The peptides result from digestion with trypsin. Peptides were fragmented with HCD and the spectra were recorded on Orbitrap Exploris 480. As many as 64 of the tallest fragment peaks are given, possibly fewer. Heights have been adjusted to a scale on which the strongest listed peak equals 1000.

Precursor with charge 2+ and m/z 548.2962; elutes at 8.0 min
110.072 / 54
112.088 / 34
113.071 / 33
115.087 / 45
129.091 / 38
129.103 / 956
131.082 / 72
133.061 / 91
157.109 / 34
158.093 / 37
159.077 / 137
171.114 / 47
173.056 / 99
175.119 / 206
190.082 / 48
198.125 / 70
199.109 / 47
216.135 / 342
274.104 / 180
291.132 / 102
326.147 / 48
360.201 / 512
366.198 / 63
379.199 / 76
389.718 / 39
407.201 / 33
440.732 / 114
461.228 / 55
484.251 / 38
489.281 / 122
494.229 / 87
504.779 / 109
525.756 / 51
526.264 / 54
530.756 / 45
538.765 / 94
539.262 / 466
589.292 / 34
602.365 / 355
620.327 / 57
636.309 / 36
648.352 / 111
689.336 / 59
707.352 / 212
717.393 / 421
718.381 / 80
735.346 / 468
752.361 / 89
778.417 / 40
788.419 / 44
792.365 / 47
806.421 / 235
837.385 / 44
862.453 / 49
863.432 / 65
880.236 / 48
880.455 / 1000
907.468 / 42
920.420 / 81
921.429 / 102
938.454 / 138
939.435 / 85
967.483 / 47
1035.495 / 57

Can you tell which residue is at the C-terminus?
K = lysine.

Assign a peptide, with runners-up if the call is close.
SKYDLGREK, probability 98%

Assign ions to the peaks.
489.28 = y(4)+ | 602.37 = y(5)+ | 717.39 = y(6)+ | 880.46 = y(7)+ | 440.73 = y(7)++ | 504.78 = y(8)++ | 216.14 = b(2)+ | 379.20 = b(3)+ | 494.23 = b(4)+ | 129.10 = y(1)-H2O+ | 862.45 = y(7)-H2O+ | 863.43 = y(7)-NH3+ | 198.13 = b(2)-H2O+ | 199.11 = b(2)-NH3+ | 112.09 = imm R-NH3